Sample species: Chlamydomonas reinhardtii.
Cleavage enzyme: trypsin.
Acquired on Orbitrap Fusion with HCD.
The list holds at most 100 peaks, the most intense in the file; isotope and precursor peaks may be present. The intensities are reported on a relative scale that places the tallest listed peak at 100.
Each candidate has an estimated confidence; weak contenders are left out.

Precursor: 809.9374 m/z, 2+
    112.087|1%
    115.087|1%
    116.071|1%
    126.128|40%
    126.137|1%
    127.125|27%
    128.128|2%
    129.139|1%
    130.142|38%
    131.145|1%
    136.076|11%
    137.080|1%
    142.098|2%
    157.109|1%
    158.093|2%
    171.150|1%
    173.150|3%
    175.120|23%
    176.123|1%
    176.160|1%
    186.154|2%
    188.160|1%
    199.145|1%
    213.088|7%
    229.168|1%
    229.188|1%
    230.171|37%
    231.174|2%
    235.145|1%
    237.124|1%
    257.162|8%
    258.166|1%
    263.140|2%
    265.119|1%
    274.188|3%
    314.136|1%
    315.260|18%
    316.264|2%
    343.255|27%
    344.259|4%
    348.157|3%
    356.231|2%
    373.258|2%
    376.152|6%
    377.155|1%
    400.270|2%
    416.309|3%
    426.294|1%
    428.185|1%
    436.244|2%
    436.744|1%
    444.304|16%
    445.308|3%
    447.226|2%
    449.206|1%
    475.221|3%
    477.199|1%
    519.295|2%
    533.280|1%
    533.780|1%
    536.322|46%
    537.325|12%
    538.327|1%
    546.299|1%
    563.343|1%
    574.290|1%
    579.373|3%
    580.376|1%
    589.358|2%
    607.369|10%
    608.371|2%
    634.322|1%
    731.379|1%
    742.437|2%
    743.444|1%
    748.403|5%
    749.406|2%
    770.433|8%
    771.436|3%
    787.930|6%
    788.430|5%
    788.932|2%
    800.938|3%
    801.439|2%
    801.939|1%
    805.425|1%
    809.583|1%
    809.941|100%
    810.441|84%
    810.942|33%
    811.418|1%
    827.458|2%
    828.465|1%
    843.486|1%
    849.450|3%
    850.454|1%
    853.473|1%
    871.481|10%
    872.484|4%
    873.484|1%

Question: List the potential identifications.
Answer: (+229.16)-LTYYTPDYVVR
ID confidence: 99%

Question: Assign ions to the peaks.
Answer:
112.087 → R-NH3 immonium
126.128 → reporter
127.125 → reporter
128.128 → reporter
129.139 → reporter
130.142 → reporter
131.145 → reporter
136.076 → Y immonium
137.080 → Y immonium M+1
157.109 → y1-H2O+
158.093 → y1-NH3+
171.150 → VV-CO internal
175.120 → y1+
176.123 → y1+ M+1
199.145 → VV internal
213.088 → PD internal
230.171 → tag ion
231.174 → tag ion M+1
235.145 → YV-CO internal
237.124 → TY-CO internal
257.162 → y2-NH3+
258.166 → y2-NH3+ M+1
263.140 → YV internal
265.119 → TY internal
274.188 → y2+
314.136 → TPD internal
315.260 → a1+
316.264 → a1+ M+1
343.255 → b1+
344.259 → b1+ M+1
356.231 → y3-NH3+
373.258 → y3+
376.152 → PDY internal
377.155 → PDY internal M+1
416.309 → a2+
426.294 → b2-H2O+
428.185 → TYY internal
444.304 → b2+
445.308 → b2+ M+1
475.221 → PDYV internal
477.199 → YTPD internal
519.295 → y4-NH3+
536.322 → y4+
537.325 → y4+ M+1
538.327 → y4+ M+2
574.290 → PDYVV internal
579.373 → a3+
580.376 → a3+ M+1
589.358 → b3-H2O+
607.369 → b3+
608.371 → b3+ M+1
634.322 → y5-NH3+
731.379 → y6-NH3+
742.437 → a4+
743.444 → a4+ M+1
748.403 → y6+
749.406 → y6+ M+1
770.433 → b4+
771.436 → b4+ M+1
800.938 → prec-H2O++
801.439 → prec-H2O++ M+1
801.939 → prec-H2O++ M+2
809.941 → prec++
810.441 → prec++ M+1
810.942 → prec++ M+2
843.486 → a5+
849.450 → y7+
850.454 → y7+ M+1
853.473 → b5-H2O+
871.481 → b5+
872.484 → b5+ M+1
873.484 → b5+ M+2

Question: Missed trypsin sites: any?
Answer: No missed cleavages.

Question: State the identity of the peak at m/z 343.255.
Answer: The annotation at m/z 343.255 is b1+, which stands for the first residue (L), charge 1+.

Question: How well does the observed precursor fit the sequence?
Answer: m/z calculated: 809.9376. Resulting error: -0.2 ppm.